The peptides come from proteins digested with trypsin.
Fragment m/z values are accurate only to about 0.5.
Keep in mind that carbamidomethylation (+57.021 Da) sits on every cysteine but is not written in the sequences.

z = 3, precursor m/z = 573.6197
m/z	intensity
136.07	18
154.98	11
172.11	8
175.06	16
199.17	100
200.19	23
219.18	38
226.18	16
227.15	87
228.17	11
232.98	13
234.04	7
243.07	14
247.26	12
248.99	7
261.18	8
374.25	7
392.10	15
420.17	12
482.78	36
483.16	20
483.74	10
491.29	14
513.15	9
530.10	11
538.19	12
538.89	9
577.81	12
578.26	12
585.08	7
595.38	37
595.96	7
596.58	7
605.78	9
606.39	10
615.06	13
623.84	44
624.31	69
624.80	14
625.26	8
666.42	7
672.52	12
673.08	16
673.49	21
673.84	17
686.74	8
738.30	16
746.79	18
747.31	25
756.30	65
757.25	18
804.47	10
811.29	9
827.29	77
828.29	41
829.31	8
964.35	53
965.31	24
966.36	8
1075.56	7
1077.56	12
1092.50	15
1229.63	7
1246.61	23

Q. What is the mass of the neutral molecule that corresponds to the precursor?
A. The value is 1717.837 Da, the product of (m/z − 1.00728) and 3.

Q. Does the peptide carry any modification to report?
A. Modifications to report: none.

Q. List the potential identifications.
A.
  LLFVGPQHAGNYSCR - near certain

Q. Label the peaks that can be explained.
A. 136.07 is Y immonium, 175.06 is y1+, 199.17 is a2+, 227.15 is b2+, 374.25 is b3+, 483.16 is y8++, 585.08 is y4+, 595.38 is y10++, 623.84 is y11++, 673.49 is y12++, 747.31 is y13++, 756.30 is y6+, 757.25 is y6+ isotope, 827.29 is y7+, 828.29 is y7+ isotope, 964.35 is y8+, 965.31 is y8+ isotope, 1092.50 is y9+, 1246.61 is y11+

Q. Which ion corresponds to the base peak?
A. The signal at m/z 199.17 is annotated a2+: the first 2 residues (LL), charge 1+, minus CO.